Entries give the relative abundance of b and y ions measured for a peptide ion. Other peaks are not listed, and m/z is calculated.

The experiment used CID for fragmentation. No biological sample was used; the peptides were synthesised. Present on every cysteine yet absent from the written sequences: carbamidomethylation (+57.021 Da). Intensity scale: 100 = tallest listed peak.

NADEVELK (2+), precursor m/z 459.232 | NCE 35
- 147.113:6 [y1]
- 186.087:25 [b2]
- 260.197:12 [y2]
- 301.114:3 [b3]
- 309.179:1 [y5²⁺]
- 366.692:3 [y6²⁺]
- 389.239:12 [y3]
- 402.211:15 [y7²⁺]
- 430.157:6 [b4]
- 488.308:10 [y4]
- 529.225:4 [b5]
- 617.350:15 [y5]
- 658.268:5 [b6]
- 732.377:100 [y6]
- 771.352:4 [b7]
- 803.415:7 [y7]

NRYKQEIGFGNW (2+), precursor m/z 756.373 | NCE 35
- 271.151:9 [b2]
- 319.140:8 [y2]
- 376.162:15 [y3]
- 410.209:1 [b6²⁺]
- 434.215:9 [b3]
- 466.751:3 [b7²⁺]
- 495.262:4 [b8²⁺]
- 523.230:8 [y4]
- 562.310:38 [b4]
- 568.796:13 [b9²⁺]
- 580.251:29 [y5]
- 597.307:7 [b10²⁺]
- 621.301:1 [y10²⁺]
- 654.328:49 [b11²⁺]
- 690.368:27 [b5]
- 693.336:19 [y6]
- 699.352:5 [y11²⁺]
- 819.411:46 [b6]
- 822.378:5 [y7]
- 932.495:100 [b7]
- 950.437:8 [y8]
- 989.516:25 [b8]
- 1078.532:4 [y9]
- 1136.585:25 [b9]
- 1193.606:11 [b10]
- 1241.595:7 [y10]
- 1307.649:3 [b11]
- 1397.696:1 [y11]

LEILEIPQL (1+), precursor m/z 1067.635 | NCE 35
- 356.218:10 [b3]
- 357.213:17 [y3]
- 469.302:9 [b4]
- 470.297:6 [y4]
- 598.345:37 [b5]
- 599.340:3 [y5]
- 711.429:100 [b6]
- 712.424:5 [y6]
- 808.482:2 [b7]
- 825.508:2 [y7]
- 936.540:8 [b8]
- 954.551:1 [y8]

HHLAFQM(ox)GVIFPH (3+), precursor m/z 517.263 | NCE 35
- 156.077:5 [y1]
- 230.127:1 [b4²⁺]
- 253.130:59 [y2]
- 257.145:2 [y4²⁺]
- 275.125:5 [b2]
- 303.661:5 [b5²⁺]
- 306.679:1 [y5²⁺]
- 335.190:1 [y6²⁺]
- 367.690:38 [b6²⁺]
- 388.209:4 [b3]
- 400.198:35 [y3]
- 408.707:24 [y7²⁺]
- 441.208:100 [b7²⁺]
- 459.246:19 [b4]
- 469.719:50 [b8²⁺]
- 472.737:11 [y8²⁺]
- 513.282:1 [y4]
- 546.271:10 [y9²⁺]
- 575.795:28 [b10²⁺]
- 581.789:4 [y10²⁺]
- 606.315:17 [b5]
- 612.350:11 [y5]
- 649.329:8 [b11²⁺]
- 669.372:58 [y6]
- 697.856:1 [b12²⁺]
- 706.861:1 [y12²⁺]
- 734.373:17 [b6]
- 816.407:17 [y7]
- 881.409:2 [b7]
- 938.430:3 [b8]
- 944.466:1 [y8]
- 1037.499:2 [b9]
- 1091.534:1 [y9]

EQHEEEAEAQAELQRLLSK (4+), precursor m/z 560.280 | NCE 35
- 174.118:1 [y3²⁺]
- 206.143:1 [y5³⁺]
- 234.145:1 [y2]
- 248.829:1 [y6³⁺]
- 258.108:1 [b2]
- 286.524:1 [y7³⁺]
- 327.130:1 [b5²⁺]
- 329.538:1 [y8³⁺]
- 347.229:1 [y3]
- 353.217:1 [y9³⁺]
- 372.740:1 [y6²⁺]
- 391.651:2 [b6²⁺]
- 395.167:5 [b3]
- 395.903:10 [y10³⁺]
- 419.582:24 [y11³⁺]
- 427.170:4 [b7²⁺]
- 429.282:7 [y7²⁺]
- 460.313:1 [y4]
- 462.596:4 [y12³⁺]
- 491.691:6 [b8²⁺]
- 493.803:16 [y8²⁺]
- 524.210:1 [b4]
- 527.210:8 [b9²⁺]
- 572.304:1 [y15³⁺]
- 591.239:2 [b10²⁺]
- 593.351:52 [y10²⁺]
- 593.603:52 [b15³⁺]
- 615.318:1 [y16³⁺]
- 616.414:1 [y5]
- 626.757:1 [b11²⁺]
- 628.870:77 [y11²⁺]
- 631.298:1 [b16³⁺]
- 653.253:2 [b5]
- 661.004:4 [y17³⁺]
- 668.992:1 [b17³⁺]
- 691.279:1 [b12²⁺]
- 693.391:100 [y12²⁺]
- 703.691:1 [y18³⁺]
- 728.910:40 [y13²⁺]
- 744.473:1 [y6]
- 782.295:3 [b6]
- 793.431:5 [y14²⁺]
- 853.332:3 [b7]
- 857.557:1 [y7]
- 857.952:1 [y15²⁺]
- 889.901:1 [b15²⁺]
- 922.473:1 [y16²⁺]
- 946.443:3 [b16²⁺]
- 982.375:2 [b8]
- 986.599:1 [y8]
- 1053.412:1 [b9]
- 1057.636:1 [y9]
- 1181.471:1 [b10]
- 1385.775:1 [y12]

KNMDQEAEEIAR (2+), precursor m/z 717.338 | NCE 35
- 243.145:4 [b2]
- 246.156:11 [y2]
- 359.240:12 [y3]
- 373.661:2 [b6²⁺]
- 374.186:5 [b3]
- 409.179:1 [b7²⁺]
- 409.206:1 [y7²⁺]
- 473.235:4 [y8²⁺]
- 488.283:26 [y4]
- 489.213:55 [b4]
- 538.222:2 [b9²⁺]
- 594.764:1 [b10²⁺]
- 617.271:20 [b5]
- 617.325:20 [y5]
- 630.282:4 [b11²⁺]
- 653.291:6 [y11²⁺]
- 688.362:52 [y6]
- 746.314:9 [b6]
- 817.351:38 [b7]
- 817.405:38 [y7]
- 945.464:100 [y8]
- 946.393:46 [b8]
- 1060.491:42 [y9]
- 1075.436:10 [b9]
- 1188.520:9 [b10]
- 1191.531:44 [y10]
- 1259.557:15 [b11]
- 1305.574:64 [y11]

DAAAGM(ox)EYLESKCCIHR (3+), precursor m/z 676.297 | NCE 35
- 187.071:1 [b2]
- 213.135:2 [y3²⁺]
- 258.108:8 [b3]
- 293.150:1 [y4²⁺]
- 312.178:1 [y2]
- 329.146:4 [b4]
- 373.165:1 [y5²⁺]
- 386.167:1 [b5]
- 425.262:1 [y3]
- 437.213:1 [y6²⁺]
- 480.729:5 [y7²⁺]
- 533.202:1 [b6]
- 545.250:4 [y8²⁺]
- 585.293:1 [y4]
- 601.792:2 [y9²⁺]
- 641.785:3 [b12²⁺]
- 662.245:4 [b7]
- 683.324:3 [y10²⁺]
- 745.323:2 [y5]
- 747.845:8 [y11²⁺]
- 801.815:1 [b14²⁺]
- 821.363:6 [y12²⁺]
- 825.308:1 [b8]
- 849.873:100 [y13²⁺]
- 858.357:1 [b15²⁺]
- 873.418:1 [y6]
- 885.392:82 [y14²⁺]
- 920.911:42 [y15²⁺]
- 926.887:2 [b16²⁺]
- 938.392:1 [b9]
- 956.429:1 [y16²⁺]
- 960.450:1 [y7]
- 1067.435:1 [b10]
- 1089.493:1 [y8]
- 1154.467:1 [b11]
- 1202.577:1 [y9]
- 1282.562:1 [b12]
- 1494.683:1 [y11]

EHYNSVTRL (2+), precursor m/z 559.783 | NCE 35
- 267.109:33 [b2]
- 288.179:13 [y5²⁺]
- 288.203:13 [y2]
- 365.661:1 [b6²⁺]
- 389.251:29 [y3]
- 430.172:25 [b3]
- 488.319:18 [y4]
- 494.236:40 [b8²⁺]
- 495.262:32 [y8²⁺]
- 544.215:6 [b4]
- 575.351:35 [y5]
- 631.247:3 [b5]
- 689.394:62 [y6]
- 730.315:3 [b6]
- 831.363:2 [b7]
- 852.457:100 [y7]
- 987.464:1 [b8]
- 989.516:1 [y8]

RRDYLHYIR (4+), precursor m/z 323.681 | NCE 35
- 143.417:1 [b3³⁺]
- 144.605:1 [y2²⁺]
- 157.108:3 [b2²⁺]
- 175.119:13 [y1]
- 196.780:1 [y4³⁺]
- 214.622:24 [b3²⁺]
- 226.137:30 [y3²⁺]
- 234.475:1 [y5³⁺]
- 235.466:1 [b5³⁺]
- 281.152:32 [b6³⁺]
- 288.203:53 [y2]
- 294.666:13 [y4²⁺]
- 296.154:27 [b4²⁺]
- 313.210:3 [b2]
- 327.171:1 [y7³⁺]
- 335.507:2 [b7³⁺]
- 351.208:4 [y5²⁺]
- 352.696:67 [b5²⁺]
- 373.202:1 [b8³⁺]
- 379.205:3 [y8³⁺]
- 421.225:100 [b6²⁺]
- 428.236:2 [b3]
- 432.740:9 [y6²⁺]
- 451.266:51 [y3]
- 490.253:2 [y7²⁺]
- 502.757:3 [b7²⁺]
- 559.299:1 [b8²⁺]
- 568.304:1 [y8²⁺]
- 588.325:3 [y4]
- 591.300:1 [b4]
- 701.409:1 [y5]
- 704.384:1 [b5]
- 864.473:1 [y6]

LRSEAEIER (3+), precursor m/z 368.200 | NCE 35
- 152.584:1 [y2²⁺]
- 175.119:1 [y1]
- 209.126:1 [y3²⁺]
- 304.162:55 [y2]
- 373.688:1 [y6²⁺]
- 417.204:100 [y7²⁺]
- 417.246:100 [y3]
- 464.740:4 [b8²⁺]
- 486.267:22 [b4]
- 495.254:3 [y8²⁺]
- 546.288:23 [y4]
- 557.304:27 [b5]
- 617.325:2 [y5]
- 686.347:27 [b6]
- 799.431:1 [b7]

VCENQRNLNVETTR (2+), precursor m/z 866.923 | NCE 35
- 260.106:3 [b2]
- 276.167:4 [y2]
- 377.214:33 [y3]
- 389.149:7 [b3]
- 451.201:21 [b7²⁺]
- 503.192:3 [b4]
- 506.257:38 [y4]
- 507.743:23 [b8²⁺]
- 605.325:47 [y5]
- 614.299:9 [b10²⁺]
- 631.250:15 [b5]
- 672.853:100 [y11²⁺]
- 678.820:13 [b11²⁺]
- 719.368:47 [y6]
- 729.344:2 [b12²⁺]
- 737.374:33 [y12²⁺]
- 787.352:47 [b6]
- 817.389:6 [y13²⁺]
- 832.452:78 [y7]
- 901.394:17 [b7]
- 946.495:43 [y8]
- 1014.479:22 [b8]
- 1102.596:2 [y9]
- 1128.521:21 [b9]
- 1227.590:30 [b10]
- 1230.655:2 [y10]
- 1356.632:95 [b11]
- 1457.680:18 [b12]
- 1558.728:15 [b13]

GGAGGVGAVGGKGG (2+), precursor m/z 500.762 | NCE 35
- 186.087:8 [b3]
- 243.109:19 [b4]
- 261.156:10 [y3]
- 273.156:1 [y7²⁺]
- 300.130:11 [b5]
- 318.177:58 [y4]
- 351.201:2 [y9²⁺]
- 375.199:22 [y5]
- 399.199:13 [b6]
- 408.222:12 [y11²⁺]
- 434.735:21 [b12²⁺]
- 443.741:19 [y12²⁺]
- 456.220:82 [b7]
- 463.246:80 [b13²⁺]
- 472.251:100 [y13²⁺]
- 474.267:14 [y6]
- 527.257:4 [b8]
- 545.304:78 [y7]
- 602.326:28 [y8]
- 626.326:16 [b9]
- 683.347:40 [b10]
- 701.394:17 [y9]
- 740.369:10 [b11]
- 758.416:20 [y10]
- 815.437:11 [y11]
- 868.464:5 [b12]
- 886.474:1 [y12]
- 943.496:1 [y13]